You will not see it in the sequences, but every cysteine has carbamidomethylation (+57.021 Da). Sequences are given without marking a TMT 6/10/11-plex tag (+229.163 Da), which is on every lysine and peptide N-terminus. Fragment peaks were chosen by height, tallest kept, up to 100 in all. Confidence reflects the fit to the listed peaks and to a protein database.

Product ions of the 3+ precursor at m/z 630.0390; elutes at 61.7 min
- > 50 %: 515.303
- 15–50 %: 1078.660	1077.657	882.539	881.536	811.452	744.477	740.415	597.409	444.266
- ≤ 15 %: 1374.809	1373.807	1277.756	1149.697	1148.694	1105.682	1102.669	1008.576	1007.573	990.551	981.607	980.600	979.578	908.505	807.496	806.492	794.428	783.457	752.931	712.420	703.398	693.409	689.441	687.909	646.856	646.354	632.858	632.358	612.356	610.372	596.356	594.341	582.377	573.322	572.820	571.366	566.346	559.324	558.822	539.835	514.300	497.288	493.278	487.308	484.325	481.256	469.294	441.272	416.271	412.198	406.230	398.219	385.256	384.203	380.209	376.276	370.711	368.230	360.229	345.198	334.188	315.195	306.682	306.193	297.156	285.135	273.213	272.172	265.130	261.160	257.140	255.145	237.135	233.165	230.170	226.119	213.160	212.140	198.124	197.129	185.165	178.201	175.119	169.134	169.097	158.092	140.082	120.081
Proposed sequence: DVAPQAPVHFLVIPR - 99%
PTMs: only the fixed ones
Mass error: +1.0 ppm
Matched intensity: 83%
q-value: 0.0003
Protein: Adenosine 5'-monophosphoramidase HINT2 (Hint2, Q9D0S9)
Taxon: Mus musculus
Observed mass: 1887.095 Da
Stretches of unproven order: none
Ions assigned: 515.303 (b3); 744.477 (y6); 811.452 (b6); 740.415 (b5); 597.409 (y5); 882.539 (y7 iso1); 444.266 (b2); 881.536 (y7); 1077.657 (y9); 255.145 (y2-NH3); 226.119 (int(PQ)); 272.172 (y2); 345.198 (b1); 1008.576 (b8 iso1); 484.325 (y4); 1007.573 (b8); 981.607 (y8 iso1); 285.135 (int(HF)); 980.600 (y8); 712.420 (a5); 441.272 (y7++); 416.271 (a2); 783.457 (a6); 257.140 (int(HF-CO)); 497.288 (b3-H2O); 360.229 (int(FLV)); 261.160 (int(FL)); 169.134 (int(PV-CO)); 487.308 (a3); 385.256 (y3); 612.356 (b4); 175.119 (y1); 572.820 (b9++); 230.170 (cleaved tag); 297.156 (int(APQ)); 398.219 (int(HFL)); 334.188 (int(PVH)); 693.409 (int(PVHFLV)); 594.341 (b4-H2O); 979.578 (a8); 1148.694 (y10); 908.505 (b7); 481.256 (int(PVHF)); 368.230 (y3-NH3); 646.354 (b10++); 237.135 (int(VH)); 233.165 (int(FL-CO)); 794.428 (b6-NH3); 198.124 (int(PQ-CO)); 384.203 (int(VHF)); 213.160 (int(LV)); 1373.807 (y12); 120.081 (F immonium); 169.097 (int(AP)); 197.129 (int(PV)); 990.551 (b8-NH3); 493.278 (int(PQAPV)); 158.092 (y1-NH3); 185.165 (int(LV-CO))

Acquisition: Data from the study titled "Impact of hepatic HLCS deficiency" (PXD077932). Sample from Mus musculus. The protease here was trypsin. Run on Orbitrap Fusion Lumos, fragmented with HCD.